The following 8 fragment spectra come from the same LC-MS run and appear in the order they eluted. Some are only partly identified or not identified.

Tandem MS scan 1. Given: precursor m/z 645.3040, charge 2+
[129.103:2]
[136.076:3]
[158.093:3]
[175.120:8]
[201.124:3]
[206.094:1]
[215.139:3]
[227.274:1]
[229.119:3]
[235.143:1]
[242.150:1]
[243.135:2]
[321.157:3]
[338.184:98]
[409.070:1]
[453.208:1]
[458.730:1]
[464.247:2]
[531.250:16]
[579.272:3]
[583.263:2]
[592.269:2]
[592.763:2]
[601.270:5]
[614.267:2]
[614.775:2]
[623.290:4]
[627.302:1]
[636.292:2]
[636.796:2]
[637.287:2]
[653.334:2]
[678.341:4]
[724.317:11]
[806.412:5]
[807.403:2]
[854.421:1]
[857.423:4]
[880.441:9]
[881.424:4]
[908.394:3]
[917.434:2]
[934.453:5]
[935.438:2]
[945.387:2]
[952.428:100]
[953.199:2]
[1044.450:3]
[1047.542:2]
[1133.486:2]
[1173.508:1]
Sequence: VEVGTEVTDYR with a sodium ion in place of a proton (+21.982 Da) (unlocalised)
Probability correct: 90%
Neutral mass: 1288.593 Da
Matched peaks: 136.08 Y immonium; 158.09 y1-NH3; 175.12 y1; 201.12 a2; 229.12 b2; 321.16 y2-NH3; 338.18 y2; 453.21 y3; 531.25 y9++; 636.80 precursor-NH3++; 637.29 b6; 653.33 y5; 952.43 b9; 1173.51 y10-NH3

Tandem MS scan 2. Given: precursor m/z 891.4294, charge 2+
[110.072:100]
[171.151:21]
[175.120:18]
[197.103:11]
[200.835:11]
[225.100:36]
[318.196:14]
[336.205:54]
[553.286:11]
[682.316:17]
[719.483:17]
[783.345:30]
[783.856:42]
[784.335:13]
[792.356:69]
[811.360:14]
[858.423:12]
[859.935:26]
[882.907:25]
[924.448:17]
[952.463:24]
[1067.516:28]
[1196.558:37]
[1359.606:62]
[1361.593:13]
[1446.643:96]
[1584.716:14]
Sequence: VVHSYEE[Methyl]LEENYTR
Probability correct: 85%
Other contenders: VVHSYE[Methyl]ELEENYTR, 5%
The site of the modification is ambiguous.
Bonds covered: 9 of 13 | Neutral mass: 1780.844 Da | Order taken from the database: E10-T13
Matched peaks (best match): 110.07 H immonium; 171.15 a2; 175.12 y1; 197.10 int HS-CO; 225.10 int HS; 318.20 b3-H2O; 336.21 b3; 682.32 y5; 783.35 y12-H2O++; 783.86 y12-NH3++; 792.36 y12++; 811.36 y6; 882.91 precursor-NH3++; 924.45 y7; 1067.52 y8; 1196.56 y9; 1359.61 y10; 1446.64 y11

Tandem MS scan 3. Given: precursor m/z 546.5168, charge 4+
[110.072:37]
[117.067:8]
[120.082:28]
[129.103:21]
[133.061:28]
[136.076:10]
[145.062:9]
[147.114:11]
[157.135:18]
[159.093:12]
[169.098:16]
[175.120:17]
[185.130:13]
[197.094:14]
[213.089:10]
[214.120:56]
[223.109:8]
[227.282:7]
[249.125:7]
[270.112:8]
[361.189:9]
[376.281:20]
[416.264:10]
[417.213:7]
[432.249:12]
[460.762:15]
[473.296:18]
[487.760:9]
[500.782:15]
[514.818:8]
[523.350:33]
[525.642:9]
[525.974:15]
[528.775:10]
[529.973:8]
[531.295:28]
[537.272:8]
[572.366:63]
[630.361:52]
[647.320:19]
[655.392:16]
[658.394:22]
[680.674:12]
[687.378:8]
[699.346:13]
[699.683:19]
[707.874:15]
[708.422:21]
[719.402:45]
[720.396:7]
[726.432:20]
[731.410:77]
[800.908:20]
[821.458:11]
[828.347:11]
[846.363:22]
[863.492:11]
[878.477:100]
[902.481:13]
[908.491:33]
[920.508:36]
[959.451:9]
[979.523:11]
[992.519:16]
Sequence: SGVSDHWALDDHHALH[Oxidation]LTR
Probability correct: 70%
Neutral mass: 2182.038 Da
Matched peaks: 110.07 H immonium; 117.07 a2; 145.06 b2; 159.09 W immonium; 175.12 y1; 432.25 y7++; 500.78 y8++; 647.32 y16+++; 655.39 y5; 699.35 y18+++; 699.68 y18+++ 13C; 707.87 y12++; 708.42 y6-H2O; 726.43 y6; 800.91 y13++; 863.49 y7

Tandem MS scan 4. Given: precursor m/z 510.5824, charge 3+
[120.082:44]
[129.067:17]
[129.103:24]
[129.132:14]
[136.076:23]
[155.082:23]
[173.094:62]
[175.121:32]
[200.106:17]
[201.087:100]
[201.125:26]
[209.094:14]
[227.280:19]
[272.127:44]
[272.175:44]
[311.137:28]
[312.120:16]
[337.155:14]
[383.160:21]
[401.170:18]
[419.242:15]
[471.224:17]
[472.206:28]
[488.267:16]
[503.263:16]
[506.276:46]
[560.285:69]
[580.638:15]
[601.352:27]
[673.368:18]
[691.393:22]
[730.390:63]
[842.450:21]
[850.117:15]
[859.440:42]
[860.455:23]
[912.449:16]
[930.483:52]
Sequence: AEAEAQAEELS[Dehydrated]FPR
Probability correct: 65%
Other contenders: AEAEAQAEE[Dehydrated]LSFPR, 15%
The site of the modification is ambiguous.
Neutral mass: 1528.725 Da
Matched peaks (best match): 120.08 F immonium; 173.09 a2; 175.12 y1; 200.11 int AQ; 201.09 b2; 272.13 b3; 272.18 y2; 383.16 b4-H2O; 401.17 b4; 419.24 y3; 472.21 b5; 488.27 y4; 601.35 y5; 730.39 y6; 859.44 y7; 930.48 y8

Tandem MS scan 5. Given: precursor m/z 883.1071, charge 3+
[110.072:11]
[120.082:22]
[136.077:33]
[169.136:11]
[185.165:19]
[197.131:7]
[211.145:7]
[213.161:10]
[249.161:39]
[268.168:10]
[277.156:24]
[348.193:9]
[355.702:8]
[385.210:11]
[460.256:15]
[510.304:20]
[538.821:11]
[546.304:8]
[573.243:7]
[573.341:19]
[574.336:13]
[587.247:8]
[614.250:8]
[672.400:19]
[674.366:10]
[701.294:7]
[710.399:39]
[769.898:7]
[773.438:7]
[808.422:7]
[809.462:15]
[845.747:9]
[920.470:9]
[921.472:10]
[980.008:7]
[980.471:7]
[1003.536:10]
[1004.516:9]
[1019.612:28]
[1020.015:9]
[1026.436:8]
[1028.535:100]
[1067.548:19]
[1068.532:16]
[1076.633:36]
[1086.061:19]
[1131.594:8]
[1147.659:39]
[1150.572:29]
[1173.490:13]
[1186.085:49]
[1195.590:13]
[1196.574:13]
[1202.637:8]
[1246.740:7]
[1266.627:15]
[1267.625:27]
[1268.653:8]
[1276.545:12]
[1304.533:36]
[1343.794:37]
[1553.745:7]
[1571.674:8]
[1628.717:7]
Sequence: IYAEDPSNNFMPVAGPLVHLSTPR with a sodium ion in place of a proton (+21.982 Da) (unlocalised)
Probability correct: 90%
Neutral mass: 2646.299 Da
Matched peaks: 110.07 H immonium; 120.08 F immonium; 136.08 Y immonium; 169.14 int PV-CO; 185.17 int LV-CO; 197.13 int PV; 211.15 int PL; 213.16 int LV; 249.16 a2; 268.17 int PVA; 277.16 b2; 348.19 b3; 355.70 y6++; 460.26 y4; 510.30 y9++; 538.82 y10++; 573.34 y5; 574.34 y11++; 614.25 b5; 672.40 y13++; 710.40 y6; 809.46 y7; 1019.61 y9; 1026.44 b9; 1076.63 y10; 1147.66 y11; 1150.57 y21++; 1173.49 b10; 1186.09 y22++; 1246.74 y12; 1267.63 y23++; 1276.55 a11; 1304.53 b11; 1343.79 y13; 1571.67 b14; 1628.72 b15

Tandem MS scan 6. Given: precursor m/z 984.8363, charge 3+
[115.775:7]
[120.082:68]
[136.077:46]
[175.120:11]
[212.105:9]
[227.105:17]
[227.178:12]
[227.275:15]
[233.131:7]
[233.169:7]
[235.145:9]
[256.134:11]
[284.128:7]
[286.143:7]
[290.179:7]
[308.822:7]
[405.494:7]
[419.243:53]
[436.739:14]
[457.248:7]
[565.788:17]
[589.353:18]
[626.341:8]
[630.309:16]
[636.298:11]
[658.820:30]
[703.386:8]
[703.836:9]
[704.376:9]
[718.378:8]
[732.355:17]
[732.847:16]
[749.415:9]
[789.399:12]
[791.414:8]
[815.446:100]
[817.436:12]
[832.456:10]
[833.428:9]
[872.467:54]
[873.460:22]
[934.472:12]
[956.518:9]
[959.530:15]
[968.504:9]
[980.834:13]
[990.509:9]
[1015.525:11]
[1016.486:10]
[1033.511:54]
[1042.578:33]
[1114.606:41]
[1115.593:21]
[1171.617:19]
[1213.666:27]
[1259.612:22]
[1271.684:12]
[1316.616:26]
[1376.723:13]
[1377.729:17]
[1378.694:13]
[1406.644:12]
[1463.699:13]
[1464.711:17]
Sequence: VPYPVFESNPE[Carbamidomethyl]FLYVEGLPEGIPFR
Probability correct: 60%
Other contenders: VPYPVFESNPE[Carbamidomethyl]FLYVELGPEGIPFR, 5%
Two adjacent residues could be the other way round.
Neutral mass: 2951.487 Da
Matched peaks (best match): 120.08 F immonium; 136.08 Y immonium; 175.12 y1; 212.11 int NP; 227.11 int PE; 284.13 int PE[Carbamidomethyl]; 286.14 int VEG; 419.24 y3; 457.25 b4; 589.35 y5; 703.39 b6; 815.45 y7; 1016.49 b9-NH3; 1033.51 b9; 1114.61 y10; 1213.67 y11; 1316.62 b11; 1376.72 y12; 1377.73 y12 13C; 1378.69 y23++; 1463.70 b12; 1464.71 b12 13C

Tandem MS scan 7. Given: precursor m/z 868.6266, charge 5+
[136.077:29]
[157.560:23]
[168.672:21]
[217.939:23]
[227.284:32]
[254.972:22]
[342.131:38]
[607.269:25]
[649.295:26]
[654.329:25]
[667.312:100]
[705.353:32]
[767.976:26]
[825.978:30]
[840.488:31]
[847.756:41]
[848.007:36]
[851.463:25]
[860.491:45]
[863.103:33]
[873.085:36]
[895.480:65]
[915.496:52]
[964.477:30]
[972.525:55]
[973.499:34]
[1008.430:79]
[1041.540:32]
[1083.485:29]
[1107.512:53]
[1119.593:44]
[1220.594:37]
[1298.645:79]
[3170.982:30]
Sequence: HGE[Methyl]EVTPEDVLSAAMYPDVFAHFKDFTATFGPLDSLNTR
Probability correct: 20%
Other contenders: HGEE[Methyl]VTPEDVLSAAMYPDVFAHFKDFTATFGPLDSLNTR, 20%
The site of the modification is ambiguous.
Neutral mass: 4338.097 Da
Matched peaks (best match): 136.08 Y immonium; 342.13 int PED; 649.30 b6-H2O; 654.33 b12++; 667.31 b6; 705.35 y6; 915.50 y8; 972.53 y9; 1008.43 b9; 1107.51 b10; 1119.59 y10; 1220.59 b11; 1298.65 y23++

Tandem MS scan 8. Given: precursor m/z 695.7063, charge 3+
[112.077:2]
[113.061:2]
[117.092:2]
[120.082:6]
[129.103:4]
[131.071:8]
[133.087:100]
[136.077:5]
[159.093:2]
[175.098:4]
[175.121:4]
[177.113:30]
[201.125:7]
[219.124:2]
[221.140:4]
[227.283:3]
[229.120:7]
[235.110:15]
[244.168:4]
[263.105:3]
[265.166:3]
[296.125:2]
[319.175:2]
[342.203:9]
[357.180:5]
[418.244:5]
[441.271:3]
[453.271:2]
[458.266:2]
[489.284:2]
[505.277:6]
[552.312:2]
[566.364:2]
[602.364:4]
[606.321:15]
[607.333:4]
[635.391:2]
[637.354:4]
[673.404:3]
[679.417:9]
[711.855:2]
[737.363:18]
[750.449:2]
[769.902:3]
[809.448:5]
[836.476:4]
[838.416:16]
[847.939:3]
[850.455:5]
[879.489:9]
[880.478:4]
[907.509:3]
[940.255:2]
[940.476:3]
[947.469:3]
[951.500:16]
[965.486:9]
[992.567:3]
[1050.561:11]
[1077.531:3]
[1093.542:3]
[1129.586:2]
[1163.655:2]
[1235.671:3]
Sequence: no peptide assigned
Neutral mass: 2084.097 Da

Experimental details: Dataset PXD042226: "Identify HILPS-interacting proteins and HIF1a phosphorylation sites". The sample was taken from Homo sapiens. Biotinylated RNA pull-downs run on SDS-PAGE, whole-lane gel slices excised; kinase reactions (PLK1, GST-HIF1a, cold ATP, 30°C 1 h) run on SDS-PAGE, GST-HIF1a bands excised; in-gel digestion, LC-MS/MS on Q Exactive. Conditions of this sample: material: RNA pull-down eluate; treatment: bait: biotinylated antisense HILPS RNA (control). For digestion, trypsin was used. Fragmentation by HCD; spectra measured on Q Exactive.